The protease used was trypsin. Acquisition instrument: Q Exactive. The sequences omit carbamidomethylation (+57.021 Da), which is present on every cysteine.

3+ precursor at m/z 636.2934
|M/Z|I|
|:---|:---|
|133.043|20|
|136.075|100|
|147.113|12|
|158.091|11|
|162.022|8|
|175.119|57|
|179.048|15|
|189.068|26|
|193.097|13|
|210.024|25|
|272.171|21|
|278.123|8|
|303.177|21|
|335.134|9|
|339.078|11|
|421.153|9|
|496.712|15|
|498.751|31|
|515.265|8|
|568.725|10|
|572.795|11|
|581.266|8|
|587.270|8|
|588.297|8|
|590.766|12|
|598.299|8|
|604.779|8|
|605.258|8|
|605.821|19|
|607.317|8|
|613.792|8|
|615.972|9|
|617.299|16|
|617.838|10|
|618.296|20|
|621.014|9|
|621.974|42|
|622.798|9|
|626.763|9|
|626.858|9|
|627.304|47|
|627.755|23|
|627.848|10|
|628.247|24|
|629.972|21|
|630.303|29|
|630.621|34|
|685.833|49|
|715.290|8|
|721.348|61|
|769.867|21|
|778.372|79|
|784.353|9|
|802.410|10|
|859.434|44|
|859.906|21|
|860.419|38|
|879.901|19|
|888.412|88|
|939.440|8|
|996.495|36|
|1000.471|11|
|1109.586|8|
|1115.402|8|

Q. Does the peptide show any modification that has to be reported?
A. No, none to report.

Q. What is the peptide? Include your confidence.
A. MGYNACTLHGGKGQEQR
Estimated confidence: high, 99%

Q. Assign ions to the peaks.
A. y1 = 175.119 | y2 = 303.177 | y5 = 617.299 | y7 = 802.410 | y8 = 859.434 | y9 = 996.495 | y9 2+ = 498.751 | y10 = 1109.586 | y11 2+ = 605.821 | y12 2+ = 685.833 | y13 2+ = 721.348 | y14 2+ = 778.372 | y15 2+ = 859.906 | y16 2+ = 888.412 | b2 = 189.068 | y1-NH3 = 158.091 | y14-NH3 2+ = 769.867 | y16-NH3 2+ = 879.901 | precursor-NH3 3+ = 630.621 | int(GYN) = 335.134 | C(cam) immonium = 133.043 | Y immonium = 136.075

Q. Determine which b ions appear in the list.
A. b2.

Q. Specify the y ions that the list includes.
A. y1, y2, y5, y7, y8, y9, y10, y11, y12, y13, y14, y15 and y16.